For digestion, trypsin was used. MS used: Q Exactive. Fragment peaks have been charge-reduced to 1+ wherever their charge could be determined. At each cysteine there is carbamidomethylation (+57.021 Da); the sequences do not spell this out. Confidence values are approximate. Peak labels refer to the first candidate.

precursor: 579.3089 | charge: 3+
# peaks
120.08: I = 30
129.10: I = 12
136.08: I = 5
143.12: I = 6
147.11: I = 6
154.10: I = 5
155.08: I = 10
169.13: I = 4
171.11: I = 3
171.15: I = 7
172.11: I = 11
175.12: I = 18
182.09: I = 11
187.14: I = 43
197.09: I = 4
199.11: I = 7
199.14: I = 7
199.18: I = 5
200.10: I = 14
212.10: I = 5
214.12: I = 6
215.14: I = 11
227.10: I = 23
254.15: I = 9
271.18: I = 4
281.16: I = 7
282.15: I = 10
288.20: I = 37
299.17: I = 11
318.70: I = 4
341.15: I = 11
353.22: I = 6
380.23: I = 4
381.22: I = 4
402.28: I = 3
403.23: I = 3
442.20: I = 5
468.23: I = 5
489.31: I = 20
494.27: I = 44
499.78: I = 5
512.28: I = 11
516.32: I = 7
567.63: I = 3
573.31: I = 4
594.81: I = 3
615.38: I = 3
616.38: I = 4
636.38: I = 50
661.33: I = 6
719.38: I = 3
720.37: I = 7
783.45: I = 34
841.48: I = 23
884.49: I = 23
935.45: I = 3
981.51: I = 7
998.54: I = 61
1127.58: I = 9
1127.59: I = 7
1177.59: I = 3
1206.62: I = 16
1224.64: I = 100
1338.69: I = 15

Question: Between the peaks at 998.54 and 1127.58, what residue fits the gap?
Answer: The spacing comes out at 129.04. That corresponds to glutamate (E), residue mass 129.04.

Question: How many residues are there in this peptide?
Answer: The peptide is 15 residues long.

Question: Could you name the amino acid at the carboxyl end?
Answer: R = arginine.

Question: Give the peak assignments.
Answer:
| m/z | ion |
|---|---|
| 175.12 | y1 |
| 402.28 | y3 |
| 489.31 | y4 |
| 636.38 | y5 |
| 318.70 | y5^2 |
| 783.45 | y6 |
| 884.49 | y7 |
| 998.54 | y8 |
| 499.78 | y8^2 |
| 1127.58 | y9 |
| 1224.64 | y10 |
| 1338.69 | y11 |
| 719.38 | y12^2 |
| 200.10 | b2 |
| 299.17 | b3 |
| 512.28 | b5 |
| 981.51 | y8-NH3 |
| 1206.62 | y10-H2O |
| 661.33 | y11-NH3^2 |
| 182.09 | b2-H2O |
| 281.16 | b3-H2O |
| 282.15 | b3-NH3 |
| 380.23 | b4-H2O |
| 381.22 | b4-NH3 |
| 494.27 | b5-H2O |
| 720.37 | b7-H2O |
| 935.45 | b9-H2O |
| 172.11 | a2 |
| 271.18 | a3 |
| 573.31 | parent-H2O^3 |
| 143.12 | internal AV-CO |
| 171.11 | internal AV |
| 171.15 | internal VV-CO |
| 199.11 | internal PE-CO |
| 199.14 | internal VV |
| 212.10 | internal NP |
| 214.12 | internal VN |
| 227.10 | internal PE |
| 341.15 | internal NPE |
| 442.20 | internal PENT |
| 120.08 | Imm-F |

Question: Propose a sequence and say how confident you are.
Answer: QAVVNPENTFFSVKR 99%

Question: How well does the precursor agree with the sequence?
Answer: The deviation from the calculated m/z of 579.3090 is -0.3 ppm.

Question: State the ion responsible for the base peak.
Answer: m/z 1224.64 is identified as y10, representing the last 10 residues (PENTFFSVKR), charge 1+.